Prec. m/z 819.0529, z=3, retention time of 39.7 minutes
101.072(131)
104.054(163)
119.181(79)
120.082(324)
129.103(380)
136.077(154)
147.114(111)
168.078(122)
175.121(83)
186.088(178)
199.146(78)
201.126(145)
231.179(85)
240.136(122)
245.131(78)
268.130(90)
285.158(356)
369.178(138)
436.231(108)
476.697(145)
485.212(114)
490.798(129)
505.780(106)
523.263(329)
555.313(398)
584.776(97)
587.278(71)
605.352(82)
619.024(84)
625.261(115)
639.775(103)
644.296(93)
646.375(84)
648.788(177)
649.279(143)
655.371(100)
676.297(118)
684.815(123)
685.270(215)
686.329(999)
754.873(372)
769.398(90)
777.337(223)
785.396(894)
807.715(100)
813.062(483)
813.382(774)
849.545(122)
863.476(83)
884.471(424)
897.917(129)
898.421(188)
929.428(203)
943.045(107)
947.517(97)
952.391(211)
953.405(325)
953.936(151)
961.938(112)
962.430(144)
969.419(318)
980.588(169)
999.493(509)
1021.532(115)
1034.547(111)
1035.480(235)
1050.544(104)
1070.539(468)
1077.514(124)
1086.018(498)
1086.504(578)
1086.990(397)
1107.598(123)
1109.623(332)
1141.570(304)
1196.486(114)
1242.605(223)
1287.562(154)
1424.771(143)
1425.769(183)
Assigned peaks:
mz,ion
175.121,y1 +R
436.231,y3 +FN
523.263,y4 +S
686.329,y5 +Y
785.396,y6 +V
884.471,y7 +V
999.493,y8 +D
1070.539,y9 +A
1141.570,y10 +A
1242.605,y11 +T
897.917,y16^2+
961.938,y17^2+ +Q
1035.480,y18^2+ +F
1086.018,y19^2+ +T
186.088,b2 +QG
285.158,b3 +V
969.419,b9
953.405,y17-NH3^2+
168.078,b2-H2O
268.130,b3-NH3
369.178,b4-NH3
644.296,b6-NH3
952.391,b9-NH3
1196.486,b11-NH3
101.072,a1
813.062,parent-H2O^3+
813.382,parent-NH3^3+
199.146,VV internal
201.126,VT internal
245.131,PF internal
120.082,F immonium
136.077,Y immonium
898.421,y16^2+ iso1
Interpretation: QGVTFQNGDPFTAADVVYSFNR with a sodium ion in place of a proton (+21.982 Da) (unlocalised)
Estimated probability: 90%
From protein: Heme-binding protein A (DEACI_2838, A0A8S0Y3K4)
Protein positions: 119-140
Protein's organism: Acididesulfobacillus acetoxydans
Measured neutral mass: 2454.137 Da

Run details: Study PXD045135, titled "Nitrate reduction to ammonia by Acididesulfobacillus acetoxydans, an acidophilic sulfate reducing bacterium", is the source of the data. This sample is of Acididesulfobacillus acetoxydans origin. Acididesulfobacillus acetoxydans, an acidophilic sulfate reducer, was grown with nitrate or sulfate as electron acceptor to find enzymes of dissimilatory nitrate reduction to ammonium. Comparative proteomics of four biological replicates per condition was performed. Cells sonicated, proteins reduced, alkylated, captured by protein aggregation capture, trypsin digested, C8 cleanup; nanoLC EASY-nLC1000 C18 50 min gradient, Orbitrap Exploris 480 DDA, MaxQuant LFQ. Enzyme: trypsin. Recorded with HCD fragmentation (instrument: Orbitrap Exploris 480).